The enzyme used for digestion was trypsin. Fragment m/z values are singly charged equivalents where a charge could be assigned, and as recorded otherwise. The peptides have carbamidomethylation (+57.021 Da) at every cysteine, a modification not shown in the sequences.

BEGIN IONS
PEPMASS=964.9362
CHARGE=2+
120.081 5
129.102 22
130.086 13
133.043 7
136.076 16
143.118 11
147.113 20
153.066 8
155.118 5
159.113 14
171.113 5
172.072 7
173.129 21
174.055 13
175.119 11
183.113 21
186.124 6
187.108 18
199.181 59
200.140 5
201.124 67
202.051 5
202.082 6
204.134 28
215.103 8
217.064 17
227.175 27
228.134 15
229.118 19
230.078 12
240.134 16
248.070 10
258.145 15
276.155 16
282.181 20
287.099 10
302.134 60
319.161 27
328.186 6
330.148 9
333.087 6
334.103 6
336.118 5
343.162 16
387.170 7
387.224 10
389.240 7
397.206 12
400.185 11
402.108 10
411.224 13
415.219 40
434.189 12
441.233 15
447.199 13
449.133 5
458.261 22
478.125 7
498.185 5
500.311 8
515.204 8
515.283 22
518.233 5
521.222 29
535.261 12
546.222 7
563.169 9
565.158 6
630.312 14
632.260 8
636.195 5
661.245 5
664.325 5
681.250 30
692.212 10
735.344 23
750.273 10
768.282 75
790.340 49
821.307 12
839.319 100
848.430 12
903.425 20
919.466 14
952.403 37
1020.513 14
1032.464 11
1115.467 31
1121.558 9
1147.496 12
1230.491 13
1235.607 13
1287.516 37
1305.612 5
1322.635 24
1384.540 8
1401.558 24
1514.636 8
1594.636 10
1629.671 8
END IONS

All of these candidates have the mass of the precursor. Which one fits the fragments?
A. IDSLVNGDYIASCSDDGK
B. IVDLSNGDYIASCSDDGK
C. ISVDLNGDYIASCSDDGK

Option: C; peptide: ISVDLNGDYIASCSDDGK. Ion matches (b and y): 14 for A, 14 for B and 17 for C.

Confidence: 0.90
Explained peaks: y1-H2O = 129.102, y1-NH3 = 130.086, imm. C(cam) = 133.043, imm. Y = 136.076, y1 = 147.113, NG internal = 172.072, a2 = 173.129, b2-H2O = 183.113, y2-H2O = 186.124, y2-NH3 = 187.108, LN-CO internal = 200.140, b2 = 201.124, y2 = 204.134, VD internal = 215.103, LN internal = 228.134, DL internal = 229.118, SC internal = 248.070, b3-H2O = 282.181, NGD internal = 287.099, y3-NH3 = 302.134, y3 = 319.161, VDL internal = 328.186, GDY internal = 336.118, DLN internal = 343.162, a4 = 387.224, b4-H2O = 397.206, DLNG internal = 400.185, b4 = 415.219, y4 = 434.189, CSDD internal = 478.125, y5 = 521.222, y6 = 681.250, y7-H2O = 750.273, y7 = 768.282, y8-H2O = 821.307, y8 = 839.319, y9 = 952.403, y10 = 1115.467, y11 = 1230.491, y12 = 1287.516, y13-NH3 = 1384.540, y13 = 1401.558, y14 = 1514.636, y15 = 1629.671